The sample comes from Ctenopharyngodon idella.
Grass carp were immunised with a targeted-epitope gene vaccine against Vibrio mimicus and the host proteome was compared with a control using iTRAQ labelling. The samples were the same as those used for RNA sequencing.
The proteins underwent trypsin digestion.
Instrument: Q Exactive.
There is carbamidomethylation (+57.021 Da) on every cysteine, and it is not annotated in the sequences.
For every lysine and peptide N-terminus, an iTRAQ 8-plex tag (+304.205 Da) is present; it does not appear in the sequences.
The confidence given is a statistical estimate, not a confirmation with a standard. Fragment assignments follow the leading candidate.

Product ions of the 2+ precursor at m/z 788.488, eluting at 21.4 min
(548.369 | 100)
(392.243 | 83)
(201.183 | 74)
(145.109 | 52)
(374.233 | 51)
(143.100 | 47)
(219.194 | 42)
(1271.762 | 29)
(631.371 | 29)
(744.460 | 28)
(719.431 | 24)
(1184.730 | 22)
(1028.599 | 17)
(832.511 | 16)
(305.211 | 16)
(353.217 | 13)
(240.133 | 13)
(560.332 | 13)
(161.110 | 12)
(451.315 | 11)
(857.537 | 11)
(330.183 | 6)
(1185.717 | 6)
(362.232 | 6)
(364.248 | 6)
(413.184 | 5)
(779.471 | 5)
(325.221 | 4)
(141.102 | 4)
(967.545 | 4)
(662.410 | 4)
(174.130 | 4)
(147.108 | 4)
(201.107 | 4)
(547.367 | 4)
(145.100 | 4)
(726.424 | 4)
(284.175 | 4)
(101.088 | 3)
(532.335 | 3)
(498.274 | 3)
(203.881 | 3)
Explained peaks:
451.315 y1
548.369 y2
662.410 y3
719.431 y4
832.511 y5
1184.730 y9
392.243 b1
560.332 b3
631.371 b4
744.460 b5
857.537 b6
1028.599 b8
364.248 a1
532.335 a3
779.471 prec-H2O^2
240.133 int. PAA
353.217 int. PAAI
305.211 intact tag
Shortlist:
1) SPAAIIGNPK: 0.99
Modified residues: only the fixed ones | Molecular formula: C57[13C]14H122N18[15N]2O19 | Monoisotopic mass: 1574.9606 Da | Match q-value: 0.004 | From protein: Beta globin (Q8JH87) | Position in protein: 50-59 | Protein's organism: Ctenopharyngodon idella